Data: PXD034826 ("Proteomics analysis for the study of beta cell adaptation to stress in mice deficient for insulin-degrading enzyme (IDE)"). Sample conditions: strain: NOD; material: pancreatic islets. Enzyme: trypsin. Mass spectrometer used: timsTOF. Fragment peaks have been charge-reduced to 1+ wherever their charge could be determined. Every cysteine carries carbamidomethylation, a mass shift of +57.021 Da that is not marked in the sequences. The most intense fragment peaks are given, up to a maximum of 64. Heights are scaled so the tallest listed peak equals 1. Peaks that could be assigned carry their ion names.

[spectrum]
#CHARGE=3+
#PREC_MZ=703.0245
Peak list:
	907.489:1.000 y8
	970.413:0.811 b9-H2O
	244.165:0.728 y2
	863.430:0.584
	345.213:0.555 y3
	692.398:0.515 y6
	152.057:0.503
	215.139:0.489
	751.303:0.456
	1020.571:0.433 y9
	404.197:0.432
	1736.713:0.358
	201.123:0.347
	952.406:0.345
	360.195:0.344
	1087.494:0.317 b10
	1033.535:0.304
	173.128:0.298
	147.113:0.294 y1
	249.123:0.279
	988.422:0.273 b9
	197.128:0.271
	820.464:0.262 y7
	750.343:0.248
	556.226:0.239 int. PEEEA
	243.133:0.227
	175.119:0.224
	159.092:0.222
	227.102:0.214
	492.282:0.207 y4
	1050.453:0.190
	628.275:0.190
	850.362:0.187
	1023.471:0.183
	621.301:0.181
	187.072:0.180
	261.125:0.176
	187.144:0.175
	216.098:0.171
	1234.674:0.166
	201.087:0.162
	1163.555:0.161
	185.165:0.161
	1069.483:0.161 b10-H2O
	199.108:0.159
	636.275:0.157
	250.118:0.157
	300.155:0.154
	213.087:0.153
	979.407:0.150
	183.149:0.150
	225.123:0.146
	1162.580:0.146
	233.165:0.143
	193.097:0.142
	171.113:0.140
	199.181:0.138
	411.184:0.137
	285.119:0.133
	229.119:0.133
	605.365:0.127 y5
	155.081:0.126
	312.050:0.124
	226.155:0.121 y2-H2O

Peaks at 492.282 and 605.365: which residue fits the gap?
A residue mass of 113.084, that of leucine or isoleucine (L/I), matches the observed gap of 113.083.

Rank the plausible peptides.
- FPEEEAPSTVLSQSLFTPK: near certain

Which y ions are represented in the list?
y1, y2, y3, y4, y5, y6, y7, y8 and y9.

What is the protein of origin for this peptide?
Dolichyl-diphosphooligosaccharide--protein glycosyltransferase subunit 2 (Rpn2, Q9DBG6), residues 505 to 523.

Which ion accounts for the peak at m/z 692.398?
The identity of the m/z 692.398 peak is y6: the last 6 residues (SLFTPK), charge 1+.

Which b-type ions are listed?
b9 and b10.